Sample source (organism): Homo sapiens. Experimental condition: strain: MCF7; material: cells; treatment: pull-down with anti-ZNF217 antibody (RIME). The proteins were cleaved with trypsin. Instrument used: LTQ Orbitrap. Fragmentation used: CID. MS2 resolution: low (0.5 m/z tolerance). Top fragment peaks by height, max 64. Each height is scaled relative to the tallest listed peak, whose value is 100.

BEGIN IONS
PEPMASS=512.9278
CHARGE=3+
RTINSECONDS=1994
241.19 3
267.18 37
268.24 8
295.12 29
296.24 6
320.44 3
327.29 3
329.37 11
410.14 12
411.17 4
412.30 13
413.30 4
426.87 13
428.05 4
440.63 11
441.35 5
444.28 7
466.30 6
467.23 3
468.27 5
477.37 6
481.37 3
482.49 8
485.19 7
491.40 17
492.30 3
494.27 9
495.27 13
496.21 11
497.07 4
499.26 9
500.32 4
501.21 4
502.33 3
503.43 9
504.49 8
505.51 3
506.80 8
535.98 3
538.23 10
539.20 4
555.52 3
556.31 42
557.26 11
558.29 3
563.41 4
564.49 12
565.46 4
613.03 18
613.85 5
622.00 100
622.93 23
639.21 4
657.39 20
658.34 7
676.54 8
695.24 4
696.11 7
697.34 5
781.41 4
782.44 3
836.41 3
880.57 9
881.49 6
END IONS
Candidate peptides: {"FFDGAKDVTGSPPAK": "99%"}
Modifications: none
Formula: C70H105N17O22
Monoisotopic mass: 1535.7620 Da
Share of listed intensity explained: 62%
Bond coverage: 9 of 14
Residues whose order the peaks leave open: K6-D7, P12-K15
Peak labels: a2+ = 267.18 | b2+ = 295.12 | y7++ = 329.37 | b3+ = 410.14 | b3+ 13C = 411.17 | y4+ = 412.30 | y4+ 13C = 413.30 | b8++ = 440.63 | b9++ or y10-H2O++ = 491.40 | y5+ = 499.26 | y11++ = 535.98 | b5+ = 538.23 | b5+ 13C = 539.20 | y6+ = 556.31 | y6+ 13C = 557.26 | b11++ = 563.41 | y12++ = 564.49 | y13-H2O++ = 613.03 | y13++ = 622.00 | y7+ = 657.39 | y7+ 13C = 658.34 | b7+ = 781.41 | b8+ = 880.57 | b8+ 13C = 881.49